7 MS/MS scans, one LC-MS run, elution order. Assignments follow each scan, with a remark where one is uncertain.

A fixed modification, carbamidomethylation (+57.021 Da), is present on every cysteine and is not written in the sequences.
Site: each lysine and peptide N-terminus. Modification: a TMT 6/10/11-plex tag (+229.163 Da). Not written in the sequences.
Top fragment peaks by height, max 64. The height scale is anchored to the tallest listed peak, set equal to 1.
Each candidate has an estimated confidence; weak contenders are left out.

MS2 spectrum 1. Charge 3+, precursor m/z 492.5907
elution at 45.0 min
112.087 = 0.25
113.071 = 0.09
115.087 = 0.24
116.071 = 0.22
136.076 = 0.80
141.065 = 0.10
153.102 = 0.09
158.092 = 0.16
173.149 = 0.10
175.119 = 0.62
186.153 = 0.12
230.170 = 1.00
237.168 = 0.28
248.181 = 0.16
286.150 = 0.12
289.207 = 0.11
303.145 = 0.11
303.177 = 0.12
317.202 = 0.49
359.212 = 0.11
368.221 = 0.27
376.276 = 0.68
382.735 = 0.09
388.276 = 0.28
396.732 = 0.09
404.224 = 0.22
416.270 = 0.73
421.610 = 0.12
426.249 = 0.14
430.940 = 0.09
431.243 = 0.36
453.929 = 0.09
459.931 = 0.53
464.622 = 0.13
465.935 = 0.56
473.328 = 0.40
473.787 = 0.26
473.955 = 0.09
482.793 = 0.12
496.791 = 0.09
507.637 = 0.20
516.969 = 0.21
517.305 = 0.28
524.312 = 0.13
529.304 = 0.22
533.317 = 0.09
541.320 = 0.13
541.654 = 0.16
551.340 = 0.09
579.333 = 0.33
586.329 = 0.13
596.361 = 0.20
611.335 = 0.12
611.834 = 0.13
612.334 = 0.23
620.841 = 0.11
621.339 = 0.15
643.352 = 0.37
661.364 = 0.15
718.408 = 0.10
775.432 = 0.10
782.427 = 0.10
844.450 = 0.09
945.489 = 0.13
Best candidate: SVYRGS[+79.9663]LTQR
ID confidence: near certain
Could also be: none found
Source protein: Melanophilin (MLPH, Q9BV36)
Residues the ladder does not order: none
Peaks accounted for:
230.170 intact tag
136.076 Imm-Y
416.270 b2
175.119 y1
459.931 precursor-H3PO4+++
317.202 b1
643.352 y6-H3PO4
431.243 b6-H3PO4++
579.333 b3
388.276 a2
517.305 y4
368.221 b4++
112.087 Imm-R-NH3
404.224 y3
158.092 y1-NH3
586.329 y5-H3PO4
286.150 y2-NH3
303.177 y2
359.212 b4-H2O++
289.207 a1
718.408 b4-NH3
775.432 b5-NH3
551.340 a3
396.732 b5++

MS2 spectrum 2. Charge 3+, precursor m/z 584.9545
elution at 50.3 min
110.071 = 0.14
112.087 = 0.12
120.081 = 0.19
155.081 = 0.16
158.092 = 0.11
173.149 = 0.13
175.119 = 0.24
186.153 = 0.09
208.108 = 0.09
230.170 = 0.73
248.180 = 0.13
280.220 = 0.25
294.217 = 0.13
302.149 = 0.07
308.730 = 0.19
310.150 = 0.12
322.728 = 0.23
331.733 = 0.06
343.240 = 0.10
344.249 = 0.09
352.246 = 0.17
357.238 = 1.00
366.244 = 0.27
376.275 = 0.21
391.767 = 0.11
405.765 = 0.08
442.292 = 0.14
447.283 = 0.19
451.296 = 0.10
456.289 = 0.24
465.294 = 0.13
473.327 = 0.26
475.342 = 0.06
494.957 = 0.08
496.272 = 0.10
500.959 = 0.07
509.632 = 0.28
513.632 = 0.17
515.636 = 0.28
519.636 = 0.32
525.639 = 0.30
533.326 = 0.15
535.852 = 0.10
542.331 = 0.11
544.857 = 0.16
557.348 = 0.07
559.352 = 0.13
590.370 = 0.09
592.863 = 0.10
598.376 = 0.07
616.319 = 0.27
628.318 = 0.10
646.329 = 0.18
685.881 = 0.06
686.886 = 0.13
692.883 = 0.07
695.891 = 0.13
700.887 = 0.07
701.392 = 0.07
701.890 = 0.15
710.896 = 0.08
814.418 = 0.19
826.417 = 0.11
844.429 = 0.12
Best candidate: KGS[+79.9663]PTPGFST[+79.9663]R
ID confidence: toss-up
Could also be: KGS[+79.9663]PTPGFS[+79.9663]TR [long shot]; KGS[+79.9663]PT[+79.9663]PGFSTR [long shot]
Localization is not certain.
Source protein: Protein FAM83H (FAM83H, Q6ZRV2)
Peaks accounted for (top candidate):
357.238 b3-H3PO4++
230.170 intact tag
456.289 b5-H3PO4++
175.119 y1
322.728 b2++
120.081 Imm-F
646.329 y6-H3PO4
533.326 b7-H3PO4++
294.217 b1++
112.087 Imm-R-NH3
844.429 y8-H3PO4
158.092 y1-NH3
496.272 b5-H2O++
405.765 b4-H3PO4++
302.149 internal PGF

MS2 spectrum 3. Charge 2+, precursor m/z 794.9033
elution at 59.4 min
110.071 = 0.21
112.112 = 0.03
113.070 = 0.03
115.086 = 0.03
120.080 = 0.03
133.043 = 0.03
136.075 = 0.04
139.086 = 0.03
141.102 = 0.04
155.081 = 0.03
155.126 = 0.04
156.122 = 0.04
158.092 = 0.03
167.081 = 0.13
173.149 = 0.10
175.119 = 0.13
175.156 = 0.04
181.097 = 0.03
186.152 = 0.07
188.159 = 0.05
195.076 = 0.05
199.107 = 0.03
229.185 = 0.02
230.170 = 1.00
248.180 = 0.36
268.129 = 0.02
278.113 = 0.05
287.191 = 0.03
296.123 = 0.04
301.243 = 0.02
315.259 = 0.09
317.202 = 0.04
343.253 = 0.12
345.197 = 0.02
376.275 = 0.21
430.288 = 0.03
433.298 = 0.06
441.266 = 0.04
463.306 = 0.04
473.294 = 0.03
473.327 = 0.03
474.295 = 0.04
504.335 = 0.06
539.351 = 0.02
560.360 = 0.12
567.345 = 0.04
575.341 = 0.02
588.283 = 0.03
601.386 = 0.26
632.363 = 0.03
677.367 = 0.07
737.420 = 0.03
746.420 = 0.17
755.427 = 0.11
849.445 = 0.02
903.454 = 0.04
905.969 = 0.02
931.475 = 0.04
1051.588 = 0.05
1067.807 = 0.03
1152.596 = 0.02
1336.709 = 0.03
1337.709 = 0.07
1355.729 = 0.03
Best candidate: LMTGSET[+79.9663]PSK
ID confidence: likely
Could also be: LMTGS[+79.9663]ETPSK [long shot]
Localization is not certain.
Source protein: Zinc finger protein 318 (ZNF318, Q5VUA4)
Peaks accounted for (top candidate):
230.170 intact tag
376.275 y1
343.253 b1
560.360 y3
315.259 a1
474.295 b2
463.306 y2
931.475 b7-H3PO4
632.363 b4
575.341 b3

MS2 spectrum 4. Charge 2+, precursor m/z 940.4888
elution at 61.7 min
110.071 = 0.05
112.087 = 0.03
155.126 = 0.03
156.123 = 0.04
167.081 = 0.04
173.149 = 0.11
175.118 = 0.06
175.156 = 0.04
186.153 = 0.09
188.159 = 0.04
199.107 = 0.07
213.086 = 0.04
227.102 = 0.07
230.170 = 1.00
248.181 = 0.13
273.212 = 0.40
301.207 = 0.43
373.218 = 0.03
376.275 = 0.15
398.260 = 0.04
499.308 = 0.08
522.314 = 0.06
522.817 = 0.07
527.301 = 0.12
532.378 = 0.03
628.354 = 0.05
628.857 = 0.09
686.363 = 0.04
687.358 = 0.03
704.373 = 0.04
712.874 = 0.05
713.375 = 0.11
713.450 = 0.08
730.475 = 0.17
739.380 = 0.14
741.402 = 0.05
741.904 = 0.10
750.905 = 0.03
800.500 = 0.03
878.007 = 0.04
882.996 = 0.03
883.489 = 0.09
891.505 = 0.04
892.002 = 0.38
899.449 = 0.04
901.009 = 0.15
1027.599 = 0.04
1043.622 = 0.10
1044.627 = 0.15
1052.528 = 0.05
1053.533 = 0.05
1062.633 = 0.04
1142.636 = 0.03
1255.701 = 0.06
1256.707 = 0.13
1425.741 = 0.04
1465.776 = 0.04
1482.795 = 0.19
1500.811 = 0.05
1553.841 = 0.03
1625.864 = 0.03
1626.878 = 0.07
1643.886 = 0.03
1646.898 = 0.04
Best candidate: APEPDLMS[+79.9663]PTRK
ID confidence: near certain
Could also be: none found
Source protein: Dedicator of cytokinesis protein 5 (DOCK5, Q9H7D0)
Residues the ladder does not order: P4-D5, L6-S8, P9-T10
Peaks accounted for:
230.170 intact tag
301.207 b1
273.212 a1
730.475 y4
376.275 y1
739.380 b5
527.301 b3
1043.622 y7-H3PO4
713.450 y4-NH3
499.308 a3
522.817 y7-H3PO4++ 13C
1255.701 y9-H3PO4
522.314 y7-H3PO4++
741.402 y11-H3PO4++
1053.533 b8-H3PO4 13C
1052.528 b8-H3PO4
628.354 y9-H3PO4++
398.260 b2
891.505 precursor-H3PO4++
112.087 Imm-R-NH3
532.378 y2

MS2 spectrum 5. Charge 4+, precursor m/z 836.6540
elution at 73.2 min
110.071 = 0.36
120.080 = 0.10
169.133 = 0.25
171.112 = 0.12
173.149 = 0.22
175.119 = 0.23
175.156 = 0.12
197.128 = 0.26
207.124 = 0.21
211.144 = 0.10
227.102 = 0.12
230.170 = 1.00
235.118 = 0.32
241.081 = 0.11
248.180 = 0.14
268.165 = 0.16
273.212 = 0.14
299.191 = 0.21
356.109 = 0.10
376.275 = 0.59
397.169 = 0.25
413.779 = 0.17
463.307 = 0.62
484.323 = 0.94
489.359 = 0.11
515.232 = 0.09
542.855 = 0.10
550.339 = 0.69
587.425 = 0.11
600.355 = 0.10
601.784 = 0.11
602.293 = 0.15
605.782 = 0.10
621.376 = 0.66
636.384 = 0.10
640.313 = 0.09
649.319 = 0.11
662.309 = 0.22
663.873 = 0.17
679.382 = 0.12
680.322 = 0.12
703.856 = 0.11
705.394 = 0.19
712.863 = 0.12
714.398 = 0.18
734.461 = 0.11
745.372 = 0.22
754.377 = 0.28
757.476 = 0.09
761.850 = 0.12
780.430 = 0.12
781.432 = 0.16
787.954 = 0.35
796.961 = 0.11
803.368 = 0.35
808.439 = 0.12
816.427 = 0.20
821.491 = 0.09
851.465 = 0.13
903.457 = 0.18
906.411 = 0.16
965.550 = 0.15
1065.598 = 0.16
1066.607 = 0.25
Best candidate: KGS[+79.9663]IS[+79.9663]STQDTPVAVEEDCSLASSK
ID confidence: long shot
Could also be: KGS[+79.9663]ISS[+79.9663]TQDTPVAVEEDCSLASSK [long shot]; KGS[+79.9663]ISST[+79.9663]QDTPVAVEEDCSLASSK [long shot]; KGSIS[+79.9663]S[+79.9663]TQDTPVAVEEDCSLASSK [long shot]
Localization is not certain.
Source protein: Membrane-associated phosphatidylinositol transfer protein 3 (PITPNM3, Q9BZ71)
Peaks accounted for (top candidate):
230.170 intact tag
550.339 y3
621.376 y4
463.307 y2
376.275 y1
803.368 b10-H2O++
413.779 b4-H3PO4++
268.165 internal PVA
761.850 b9++
712.863 b9-H3PO4++
587.425 b1
734.461 y5
821.491 y6
640.313 b7++

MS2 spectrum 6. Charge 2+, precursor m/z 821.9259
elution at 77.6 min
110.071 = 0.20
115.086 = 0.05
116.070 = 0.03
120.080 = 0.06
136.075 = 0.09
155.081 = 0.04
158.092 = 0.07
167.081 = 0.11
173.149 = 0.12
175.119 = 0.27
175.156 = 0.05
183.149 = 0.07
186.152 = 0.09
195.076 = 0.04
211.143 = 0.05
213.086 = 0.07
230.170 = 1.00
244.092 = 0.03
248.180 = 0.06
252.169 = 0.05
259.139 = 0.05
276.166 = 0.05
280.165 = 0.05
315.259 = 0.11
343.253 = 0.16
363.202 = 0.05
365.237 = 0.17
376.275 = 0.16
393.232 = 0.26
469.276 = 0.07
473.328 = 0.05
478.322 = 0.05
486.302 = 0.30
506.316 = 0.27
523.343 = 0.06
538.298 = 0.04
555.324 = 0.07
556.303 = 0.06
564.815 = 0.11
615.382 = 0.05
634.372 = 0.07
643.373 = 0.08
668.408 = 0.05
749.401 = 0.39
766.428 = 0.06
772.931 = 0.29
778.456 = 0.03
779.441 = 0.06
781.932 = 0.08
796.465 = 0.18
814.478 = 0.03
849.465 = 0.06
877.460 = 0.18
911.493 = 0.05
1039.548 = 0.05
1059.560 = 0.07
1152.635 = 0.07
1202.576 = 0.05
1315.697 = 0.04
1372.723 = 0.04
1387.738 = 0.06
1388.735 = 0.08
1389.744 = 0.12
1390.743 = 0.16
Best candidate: YLQDQLS[+79.9663]PLTR
ID confidence: near certain
Could also be: none found
Source protein: TNFAIP3-interacting protein 1 (TNIP1, Q15025)
Residues the ladder does not order: L6-S7, P8-L9
Peaks accounted for:
230.170 intact tag
749.401 b4
486.302 y4
772.931 precursor-H3PO4++
506.316 b2
175.119 y1
393.232 b1
796.465 y7-H3PO4
877.460 b5
365.237 a1
136.075 Imm-Y
469.276 y4-NH3
634.372 b3
555.324 y5-H3PO4
158.092 y1-NH3
1152.635 y10-H3PO4
183.149 internal PL-CO
1059.560 b7-H3PO4
849.465 a5
478.322 a2
276.166 y2
211.143 internal PL
1039.548 y9-H3PO4
911.493 y8-H3PO4
668.408 y6-H3PO4
259.139 y2-NH3
244.092 internal QD

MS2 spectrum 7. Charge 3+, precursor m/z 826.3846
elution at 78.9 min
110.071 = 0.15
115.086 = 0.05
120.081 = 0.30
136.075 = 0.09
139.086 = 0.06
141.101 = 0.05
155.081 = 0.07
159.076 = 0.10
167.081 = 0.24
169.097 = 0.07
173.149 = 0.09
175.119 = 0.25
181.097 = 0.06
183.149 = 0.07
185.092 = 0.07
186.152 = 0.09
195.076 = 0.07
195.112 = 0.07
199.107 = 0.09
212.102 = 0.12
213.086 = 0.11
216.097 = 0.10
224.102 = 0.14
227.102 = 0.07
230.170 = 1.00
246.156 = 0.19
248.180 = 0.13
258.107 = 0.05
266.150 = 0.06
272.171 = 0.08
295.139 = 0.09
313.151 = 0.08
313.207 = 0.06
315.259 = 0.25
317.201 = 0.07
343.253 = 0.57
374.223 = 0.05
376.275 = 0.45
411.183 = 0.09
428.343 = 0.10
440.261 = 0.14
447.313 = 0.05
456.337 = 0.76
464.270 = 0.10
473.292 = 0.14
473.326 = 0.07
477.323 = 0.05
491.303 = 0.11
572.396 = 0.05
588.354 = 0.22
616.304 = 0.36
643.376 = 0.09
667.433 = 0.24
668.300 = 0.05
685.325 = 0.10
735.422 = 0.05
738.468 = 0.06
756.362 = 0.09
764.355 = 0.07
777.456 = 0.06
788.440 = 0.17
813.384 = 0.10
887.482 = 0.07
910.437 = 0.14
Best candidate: LIPNAT[+79.9663]GTGTFSPGAS[+79.9663]PGSEAR
ID confidence: toss-up
Could also be: LIPNATGTGTFS[+79.9663]PGAS[+79.9663]PGSEAR [long shot]; LIPNATGT[+79.9663]GTFSPGAS[+79.9663]PGSEAR [long shot]; LIPNATGTGT[+79.9663]FSPGAS[+79.9663]PGSEAR [long shot]
Localization is not certain.
Source protein: Serine/threonine-protein kinase N1 (PKN1, Q16512)
Peaks accounted for (top candidate):
230.170 intact tag
456.337 b2
343.253 b1
616.304 y6
120.081 Imm-F
315.259 a1
175.119 y1
667.433 b4
246.156 y2
910.437 y10-H3PO4
813.384 y9-H3PO4
428.343 a2
216.097 internal GTG
685.325 y7-H3PO4
756.362 y8-H3PO4
313.151 internal SPGA
738.468 b5

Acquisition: Sample source (organism): Homo sapiens. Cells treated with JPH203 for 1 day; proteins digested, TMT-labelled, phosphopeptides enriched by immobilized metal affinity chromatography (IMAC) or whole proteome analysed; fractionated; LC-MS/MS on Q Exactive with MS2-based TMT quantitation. Experimental condition: strain: HuCCT1; material: biliary tract cancer cells; extract: IMAC phosphopeptide enrichment. Enzyme: trypsin. Instrument | Q Exactive.